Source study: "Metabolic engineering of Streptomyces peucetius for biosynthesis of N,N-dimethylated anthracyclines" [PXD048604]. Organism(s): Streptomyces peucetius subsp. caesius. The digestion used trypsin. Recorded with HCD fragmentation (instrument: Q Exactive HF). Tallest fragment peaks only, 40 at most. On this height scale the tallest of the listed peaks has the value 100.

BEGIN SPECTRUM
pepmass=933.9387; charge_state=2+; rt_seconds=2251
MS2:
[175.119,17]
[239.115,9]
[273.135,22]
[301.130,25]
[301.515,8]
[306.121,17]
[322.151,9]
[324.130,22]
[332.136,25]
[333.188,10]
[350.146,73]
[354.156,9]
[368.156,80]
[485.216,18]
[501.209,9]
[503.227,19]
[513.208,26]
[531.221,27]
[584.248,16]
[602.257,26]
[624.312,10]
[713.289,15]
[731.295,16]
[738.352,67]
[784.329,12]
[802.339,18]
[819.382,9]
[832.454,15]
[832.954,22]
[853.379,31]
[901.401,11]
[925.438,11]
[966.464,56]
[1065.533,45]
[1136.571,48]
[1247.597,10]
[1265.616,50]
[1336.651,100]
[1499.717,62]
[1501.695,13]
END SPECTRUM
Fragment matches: 175.119 = y1 +R, 333.188 = y3 +GT, 624.312 = y6 +GSF, 738.352 = y7 +N, 853.379 = y8 +D, 966.464 = y9 +I, 1065.533 = y10 +V, 1136.571 = y11 +A, 1265.616 = y12 +E, 1336.651 = y13 +A, 1499.717 = y14 +Y, 368.156 = b3 +ETH, 531.221 = b4 +Y, 602.257 = b5 +A, 731.295 = b6 +E, 802.339 = b7 +A, 901.401 = b8 +V, 1247.597 = y12-H2O, 350.146 = b3-H2O, 513.208 = b4-H2O, 584.248 = b5-H2O, 713.289 = b6-H2O, 784.329 = b7-H2O, 503.227 = a4, 239.115 = int TH, 273.135 = int HY-CO, 301.130 = int HY, 501.209 = int HYAE
Candidate peptides:
1. ETHYAEAVIDNGSFGTR (prob. 99%)
PTMs: none | Intensity explained: 84% | Precursor neutral mass: 1865.863 Da | Cleavage: one end was not made by the enzyme